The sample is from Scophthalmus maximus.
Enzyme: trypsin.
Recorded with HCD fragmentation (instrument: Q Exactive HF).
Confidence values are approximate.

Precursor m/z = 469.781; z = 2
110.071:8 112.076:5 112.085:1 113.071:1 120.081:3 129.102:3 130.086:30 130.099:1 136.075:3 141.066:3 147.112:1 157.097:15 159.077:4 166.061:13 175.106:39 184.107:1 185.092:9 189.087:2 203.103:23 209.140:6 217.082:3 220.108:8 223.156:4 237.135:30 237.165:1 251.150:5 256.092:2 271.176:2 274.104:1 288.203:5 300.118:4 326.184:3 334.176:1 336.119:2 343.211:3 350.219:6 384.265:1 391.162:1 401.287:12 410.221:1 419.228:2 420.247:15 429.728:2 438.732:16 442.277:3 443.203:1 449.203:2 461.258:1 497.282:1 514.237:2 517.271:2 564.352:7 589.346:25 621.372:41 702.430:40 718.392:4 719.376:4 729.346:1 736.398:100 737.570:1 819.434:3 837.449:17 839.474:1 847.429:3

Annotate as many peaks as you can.
343.211 → y3
442.277 → y4
589.346 → y5
702.430 → y6
420.247 → y7^2
237.135 → b2
350.219 → b3
497.282 → b4
326.184 → y3-NH3
209.140 → a2
110.071 → immonium H
112.085 → immonium R-NH3
120.081 → immonium F

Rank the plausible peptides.
VHIFVPAR, 99%
Further peaks fit a co-eluting peptide: TTDGYLLR, 2+, precursor 469.75. Ions: b2 203.103, y2 288.203, y3 401.287, y4 564.352, y5 621.372, y6 736.398, y7 837.449